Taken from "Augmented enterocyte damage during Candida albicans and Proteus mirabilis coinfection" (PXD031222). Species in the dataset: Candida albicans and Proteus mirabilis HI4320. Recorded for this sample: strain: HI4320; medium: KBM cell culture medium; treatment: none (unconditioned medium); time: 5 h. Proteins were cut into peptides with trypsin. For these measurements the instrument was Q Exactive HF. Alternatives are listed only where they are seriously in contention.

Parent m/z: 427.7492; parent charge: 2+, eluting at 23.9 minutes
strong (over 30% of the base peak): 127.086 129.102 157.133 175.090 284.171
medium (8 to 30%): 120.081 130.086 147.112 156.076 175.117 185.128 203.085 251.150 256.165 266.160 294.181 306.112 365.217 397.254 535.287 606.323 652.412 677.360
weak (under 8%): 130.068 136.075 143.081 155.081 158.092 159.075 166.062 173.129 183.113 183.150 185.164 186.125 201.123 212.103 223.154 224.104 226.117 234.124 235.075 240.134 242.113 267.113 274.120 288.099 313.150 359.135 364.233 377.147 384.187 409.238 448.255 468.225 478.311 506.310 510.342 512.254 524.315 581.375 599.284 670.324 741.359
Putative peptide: AMAALLHK
Chance of being right: 99%
Competing matches: none
Mods: none
Monoisotopic mass: 853.4844 Da
Intensity explained: 35%
Backbone bonds with an ion: 6 of 7
From protein: site-specific DNA-methyltransferase (adenine-specific) (PMI2479, B4EWU6)
Position in protein: 240-247
Measured neutral mass: 853.484 Da
Matched peaks: {"y1": 147.112, "y2": 284.171, "y3": 397.254, "y4": 510.342, "y5": 581.375, "y6": 652.412, "b2": 203.085, "b3": 274.120, "y1-H2O": 129.102, "y1-NH3": 130.086, "y2-H2O": 266.160, "a2": 175.090, "int LLH": 364.233}
Another precursor seems to contribute: IAASM[Oxidation]AFK, 2+, precursor 427.73. Ions: b2 185.128, b3 256.165, y2 294.181, y3 365.217, y4 512.254, y5 599.284, y6 670.324, y7 741.359